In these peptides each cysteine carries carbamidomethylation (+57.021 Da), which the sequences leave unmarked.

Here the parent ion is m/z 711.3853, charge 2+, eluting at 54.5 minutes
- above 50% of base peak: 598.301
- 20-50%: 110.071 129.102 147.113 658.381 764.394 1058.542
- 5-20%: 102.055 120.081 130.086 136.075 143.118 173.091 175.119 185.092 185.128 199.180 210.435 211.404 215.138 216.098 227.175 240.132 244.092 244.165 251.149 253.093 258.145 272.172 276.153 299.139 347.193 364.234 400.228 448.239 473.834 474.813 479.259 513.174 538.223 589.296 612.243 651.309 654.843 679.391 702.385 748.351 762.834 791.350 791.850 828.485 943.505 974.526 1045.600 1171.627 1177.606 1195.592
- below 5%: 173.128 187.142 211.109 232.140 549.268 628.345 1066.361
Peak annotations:
147.11 y1
276.15 y2
347.19 y3
448.24 y4
658.38 y6
828.49 y8
943.51 y9
1058.54 y10
1195.59 y11
598.30 y11^2
654.84 y12^2
227.18 b2
364.23 b3
479.26 b4
651.31 b6
764.39 b7
974.53 b9
129.10 y1-18
130.09 y1-17
258.15 y2-18
589.30 y11-18^2
199.18 a2
702.39 precursor-18^2
173.09 TA internal
187.14 IT-28 internal
215.14 IT internal
251.15 LH internal
253.09 HD internal
102.06 immonium E
110.07 immonium H
Candidate sequences:
#1 ILHDDGIPITAEK	high
Modifications: none; Chemical formula: C63H104N16O21; Calculated mass: 1420.7562 Da; Matched intensity: 67%; Cleavages seen: 11 of 12; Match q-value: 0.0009; From protein: 60S acidic ribosomal protein P1 (AXG93_1275s1220, A0A176VN31); Residues: 14-26; Taxon: Marchantia polymorpha; Observed mass: 1420.756 Da; Termini: one end was not made by the enzyme; Stretches of unproven order: P8-I9

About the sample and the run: Species sampled: Marchantia polymorpha. For digestion, trypsin was used. Run on Q Exactive Plus, fragmented with HCD.